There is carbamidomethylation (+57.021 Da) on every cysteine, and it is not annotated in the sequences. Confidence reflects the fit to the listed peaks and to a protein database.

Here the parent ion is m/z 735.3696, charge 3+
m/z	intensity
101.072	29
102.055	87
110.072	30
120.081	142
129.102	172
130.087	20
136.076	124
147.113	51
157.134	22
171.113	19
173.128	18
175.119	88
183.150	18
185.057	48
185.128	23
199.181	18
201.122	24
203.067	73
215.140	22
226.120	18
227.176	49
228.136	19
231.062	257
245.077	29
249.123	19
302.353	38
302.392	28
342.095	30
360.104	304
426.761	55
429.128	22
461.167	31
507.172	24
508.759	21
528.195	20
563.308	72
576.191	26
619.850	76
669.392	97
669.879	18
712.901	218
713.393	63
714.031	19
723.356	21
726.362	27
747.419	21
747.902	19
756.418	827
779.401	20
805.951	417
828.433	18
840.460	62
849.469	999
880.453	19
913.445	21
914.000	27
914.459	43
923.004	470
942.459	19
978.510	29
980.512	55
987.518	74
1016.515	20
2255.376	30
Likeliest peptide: DDEFSVSSVLASDVIHATRR
Estimated confidence: 99%
Mods: none | Elemental formula: C93H150N28O34 | Monoisotopic mass: 2203.0869 Da | Mass error: +0.0 ppm | Matched intensity: 79% | Cleavages seen: 11 of 19 | Protein match: Serine/threonine-protein kinase MRCK beta (CDC42BPB, Q9Y5S2) | Protein positions: 1151-1170 | Protein's organism: Homo sapiens | Observed mass: 2203.087 Da
Annotated peaks: 102.055 imm E | 110.072 imm H | 120.081 imm F | 157.134 LA-CO internal | 175.119 y1 | 185.128 LA internal | 203.067 a2 | 231.062 b2 | 245.077 DE internal | 342.095 b3-H2O | 360.104 b3 | 426.761 y7++ | 507.172 b4 | 563.308 y10++ | 576.191 b5-H2O | 619.850 y11++ | 669.392 y12++ | 712.901 y13++ | 747.419 y14-H2O++ | 747.902 y14-NH3++ | 756.418 y14++ | 805.951 y15++ | 840.460 y16-H2O++ | 849.469 y16++ | 914.000 y17-H2O++ | 923.004 y17++ | 978.510 y18-H2O++ | 987.518 y18++

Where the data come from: This sample is of Homo sapiens origin. Sample conditions: material: cultured breast cancer cells. Proteolysis was carried out with trypsin. How were the ions fragmented? By HCD.